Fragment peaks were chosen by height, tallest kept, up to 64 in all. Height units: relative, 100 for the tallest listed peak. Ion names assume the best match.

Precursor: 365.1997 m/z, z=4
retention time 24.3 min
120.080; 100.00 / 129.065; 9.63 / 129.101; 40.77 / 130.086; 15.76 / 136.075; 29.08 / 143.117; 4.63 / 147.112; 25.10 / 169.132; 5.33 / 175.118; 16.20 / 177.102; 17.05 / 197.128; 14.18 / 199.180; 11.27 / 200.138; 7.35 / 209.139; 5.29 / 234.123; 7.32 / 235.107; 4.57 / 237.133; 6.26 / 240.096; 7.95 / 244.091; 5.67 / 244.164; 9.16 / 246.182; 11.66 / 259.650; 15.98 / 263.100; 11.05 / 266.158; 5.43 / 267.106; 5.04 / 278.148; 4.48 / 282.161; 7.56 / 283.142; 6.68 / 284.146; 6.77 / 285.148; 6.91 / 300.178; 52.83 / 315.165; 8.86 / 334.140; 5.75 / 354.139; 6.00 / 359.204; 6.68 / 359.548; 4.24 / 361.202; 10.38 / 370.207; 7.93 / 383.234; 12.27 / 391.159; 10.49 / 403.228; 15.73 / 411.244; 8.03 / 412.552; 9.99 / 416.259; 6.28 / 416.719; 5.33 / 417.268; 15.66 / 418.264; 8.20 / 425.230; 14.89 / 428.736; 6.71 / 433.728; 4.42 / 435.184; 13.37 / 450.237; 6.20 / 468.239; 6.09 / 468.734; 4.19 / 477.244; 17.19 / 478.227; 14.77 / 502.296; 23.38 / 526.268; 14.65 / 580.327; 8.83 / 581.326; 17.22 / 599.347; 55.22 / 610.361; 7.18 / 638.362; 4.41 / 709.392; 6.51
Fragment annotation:
y1 +K	147.112
y2 +V	246.182
y3 +H	383.234
y5 +NL	610.361
b2 +AK	200.138
b3 +D	315.165
b4 +Y	478.227
y1-18	129.101
y1-17	130.086
y6-17^2	361.202
y7-18^2	425.230
imm(Y)	136.075
Possible sequences:
* AKDYLEQNLHVK (high)
Mods: none | Calculated monoisotopic mass: 1456.7674 Da | Error: +1.6 ppm | Cleavages seen: 7 of 11 | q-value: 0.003

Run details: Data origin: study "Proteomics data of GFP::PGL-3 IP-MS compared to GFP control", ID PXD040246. The biological source of the sample is Caenorhabditis elegans. Experimental condition: material: embryos; treatment: heat stress (26 °C); extract: GFP-Trap immunoprecipitation. Digestion enzyme: trypsin. Setup: Orbitrap Exploris 480, HCD.